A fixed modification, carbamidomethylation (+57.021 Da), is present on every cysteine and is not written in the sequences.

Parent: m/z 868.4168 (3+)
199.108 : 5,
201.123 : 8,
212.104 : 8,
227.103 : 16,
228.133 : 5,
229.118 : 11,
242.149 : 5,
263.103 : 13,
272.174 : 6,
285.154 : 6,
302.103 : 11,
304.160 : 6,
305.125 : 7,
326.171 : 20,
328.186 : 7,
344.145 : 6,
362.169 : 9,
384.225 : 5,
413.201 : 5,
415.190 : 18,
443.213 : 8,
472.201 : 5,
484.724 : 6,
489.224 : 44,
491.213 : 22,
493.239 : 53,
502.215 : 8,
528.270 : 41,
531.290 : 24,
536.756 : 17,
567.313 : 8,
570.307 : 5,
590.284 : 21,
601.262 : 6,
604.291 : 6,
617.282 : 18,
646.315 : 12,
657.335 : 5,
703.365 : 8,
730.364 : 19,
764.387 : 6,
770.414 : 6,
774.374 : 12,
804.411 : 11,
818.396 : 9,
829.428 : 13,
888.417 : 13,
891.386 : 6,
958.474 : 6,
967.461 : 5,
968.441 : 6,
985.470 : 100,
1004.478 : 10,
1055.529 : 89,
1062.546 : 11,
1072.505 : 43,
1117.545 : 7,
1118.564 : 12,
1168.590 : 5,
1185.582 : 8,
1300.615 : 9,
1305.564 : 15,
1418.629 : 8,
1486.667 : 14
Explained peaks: 304.16 is y2 +ER, 531.29 is y5 +GGI, 646.32 is y6 +D, 774.37 is y7 +Q, 888.42 is y8 +N, 985.47 is y9 +P, 493.24 is y9++, 1072.51 is y10 +S, 536.76 is y10++, 1185.58 is y11 +L, 1300.62 is y12 +D, 1486.67 is y14 +GE, 263.10 is b2 +FD, 362.17 is b3 +V, 491.21 is b4 +E, 590.28 is b5 +V, 703.37 is b6 +I, 818.40 is b7 +D, 1004.48 is b8 +W, 1117.55 is b9 +I, 1418.63 is b12 +GED, 967.46 is y9-H2O, 968.44 is y9-NH3, 484.72 is y9-NH3++, 201.12 is internal LS, 212.10 is internal PN, 228.13 is internal GGI, 229.12 is internal VE, 328.19 is internal VEV, 344.15 is internal DVE, 413.20 is internal DLSP, 443.21 is internal DVEV
Proposed peptide: FDVEVIDWIGEDLSPNQDGGIER [99%]
Formula: C114H171N29O41 | Mass error: +3.8 ppm | Share of listed intensity explained: 52% | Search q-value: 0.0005 | Residues whose order the peaks leave open: F1-D2, G10-E11, G19-I21, E22-R23

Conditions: Species of origin: Psylliodes chrysocephalus. Sample conditions: material: whole body, adult females (pool of 4). The proteins underwent trypsin digestion. Instrument: Q Exactive (fragmentation by HCD).